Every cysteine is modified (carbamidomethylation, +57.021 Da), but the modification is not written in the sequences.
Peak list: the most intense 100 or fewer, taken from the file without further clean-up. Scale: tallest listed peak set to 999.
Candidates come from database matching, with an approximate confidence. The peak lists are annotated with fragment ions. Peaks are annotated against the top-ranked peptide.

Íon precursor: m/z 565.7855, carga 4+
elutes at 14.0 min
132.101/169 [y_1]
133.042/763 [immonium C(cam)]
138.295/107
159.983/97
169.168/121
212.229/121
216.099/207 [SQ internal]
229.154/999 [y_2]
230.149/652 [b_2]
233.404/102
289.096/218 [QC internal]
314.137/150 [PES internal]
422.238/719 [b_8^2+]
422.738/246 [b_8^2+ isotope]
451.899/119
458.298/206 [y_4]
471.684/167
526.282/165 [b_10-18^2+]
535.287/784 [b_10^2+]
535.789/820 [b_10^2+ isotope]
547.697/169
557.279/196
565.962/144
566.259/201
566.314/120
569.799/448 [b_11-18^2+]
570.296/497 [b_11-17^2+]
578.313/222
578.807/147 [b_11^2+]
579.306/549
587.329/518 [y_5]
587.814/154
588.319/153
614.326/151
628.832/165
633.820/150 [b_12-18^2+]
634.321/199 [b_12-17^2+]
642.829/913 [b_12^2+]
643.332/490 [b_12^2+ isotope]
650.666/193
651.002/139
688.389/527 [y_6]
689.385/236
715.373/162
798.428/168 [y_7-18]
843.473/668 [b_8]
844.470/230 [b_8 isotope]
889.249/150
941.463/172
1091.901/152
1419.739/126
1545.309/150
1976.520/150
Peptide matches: {"KTSDGRVVPESQCQTETKPL": "99%"}
Monoisotopic mass: 2259.1165 Da | Error: -1.6 ppm | Explained intensity: 70% | Cleavages seen: 10 of 19 | Organism: Mus musculus | Termini: one end was not made by the enzyme | Order not fixed by the main ion series: K1-T2, S3-V8, P9-E10, C13-Q14, T17-K18

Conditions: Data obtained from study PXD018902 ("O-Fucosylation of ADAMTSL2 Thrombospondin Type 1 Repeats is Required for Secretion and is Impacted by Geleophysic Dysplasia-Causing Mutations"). Taxon: Mus musculus. Conditions of this sample: strain: HEK293T (expression host); material: purified recombinant ADAMTSL2-Myc-6xHis protein. The sample was digested using chymotrypsin. Which instrument and fragmentation? Q Exactive and HCD.